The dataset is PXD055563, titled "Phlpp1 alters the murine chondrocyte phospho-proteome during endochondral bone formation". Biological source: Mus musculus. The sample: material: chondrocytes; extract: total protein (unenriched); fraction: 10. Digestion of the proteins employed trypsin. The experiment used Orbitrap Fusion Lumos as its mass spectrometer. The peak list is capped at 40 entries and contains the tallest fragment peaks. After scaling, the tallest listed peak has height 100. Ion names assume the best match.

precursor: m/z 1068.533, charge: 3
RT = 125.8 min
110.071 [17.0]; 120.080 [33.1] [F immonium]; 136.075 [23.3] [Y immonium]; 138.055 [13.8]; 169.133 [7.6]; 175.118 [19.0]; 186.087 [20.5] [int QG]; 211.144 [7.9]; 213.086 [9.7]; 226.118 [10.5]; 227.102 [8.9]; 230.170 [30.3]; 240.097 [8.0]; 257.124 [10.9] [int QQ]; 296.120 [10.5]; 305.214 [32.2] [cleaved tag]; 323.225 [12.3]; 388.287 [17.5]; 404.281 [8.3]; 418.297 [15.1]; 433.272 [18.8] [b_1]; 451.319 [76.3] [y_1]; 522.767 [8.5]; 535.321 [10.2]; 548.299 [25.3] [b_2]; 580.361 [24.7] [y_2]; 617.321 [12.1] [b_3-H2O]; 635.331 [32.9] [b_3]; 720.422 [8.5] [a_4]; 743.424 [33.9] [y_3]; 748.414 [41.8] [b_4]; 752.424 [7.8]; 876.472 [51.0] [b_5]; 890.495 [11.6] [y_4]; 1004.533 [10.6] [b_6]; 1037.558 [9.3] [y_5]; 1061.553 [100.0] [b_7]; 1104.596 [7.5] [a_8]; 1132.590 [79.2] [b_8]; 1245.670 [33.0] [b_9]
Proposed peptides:
1. (tmtpro)-QDSLQQGALMFANAEEEFFYEK(tmtpro) (99%)
Mods: a TMTpro tag on the N-terminus and a TMTpro tag on K22; Calculated monoisotopic mass: 3202.5778 Da; Intensity explained: 76%; Source protein: BRCA2 and CDKN1A-interacting protein (Bccip, Q9CWI3); Location: 240-261; Organism: Mus musculus; Neutral mass: 3202.577 Da; Residues the ladder does not order: M10-E17